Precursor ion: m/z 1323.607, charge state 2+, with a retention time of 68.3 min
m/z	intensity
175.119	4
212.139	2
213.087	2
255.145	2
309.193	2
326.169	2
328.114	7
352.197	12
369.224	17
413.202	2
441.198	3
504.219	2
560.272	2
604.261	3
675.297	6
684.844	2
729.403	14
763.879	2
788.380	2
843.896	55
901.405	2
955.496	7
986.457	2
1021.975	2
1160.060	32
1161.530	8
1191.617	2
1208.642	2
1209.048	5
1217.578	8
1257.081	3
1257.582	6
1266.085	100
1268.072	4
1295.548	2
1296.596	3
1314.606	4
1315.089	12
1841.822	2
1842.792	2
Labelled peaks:
m/z 175.119: y1
m/z 213.087: b2
m/z 255.145: y2-NH3
m/z 326.169: PDI internal
m/z 328.114: b3
m/z 352.197: y3-NH3
m/z 369.224: y3
m/z 413.202: a4
m/z 441.198: b4
m/z 560.272: PDIYA internal
m/z 604.261: b5
m/z 675.297: b6
m/z 684.844: y12++
m/z 729.403: y7
m/z 763.879: y14++
m/z 788.380: b7
m/z 843.896: y15++
m/z 901.405: y16++
m/z 955.496: y9
m/z 986.457: y18++
m/z 1021.975: y19++
m/z 1160.060: y21++
m/z 1191.617: y11-NH3
m/z 1208.642: y11
m/z 1209.048: y22-NH3++
m/z 1217.578: y22++
m/z 1257.081: y23-H2O++
m/z 1257.582: y23-NH3++
m/z 1266.085: y23++
m/z 1314.606: parent-H2O++
m/z 1315.089: parent-NH3++
m/z 1841.822: y17-NH3
Proposed peptide: DPDIYAIGDC(cam)ASC(cam)PRPEGGFVPPR, 99%
Modifications: carbamidomethylation on C10 and carbamidomethylation on C13; Elemental formula: C114H172N32O37S2; Calculated mass: 2645.2003 Da; Intensity explained: 93%; Bond coverage: 16 of 23; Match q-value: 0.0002; Measured neutral mass: 2645.199 Da

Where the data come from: The proteins underwent trypsin digestion. Fragmentation by HCD; spectra measured on Q Exactive HF.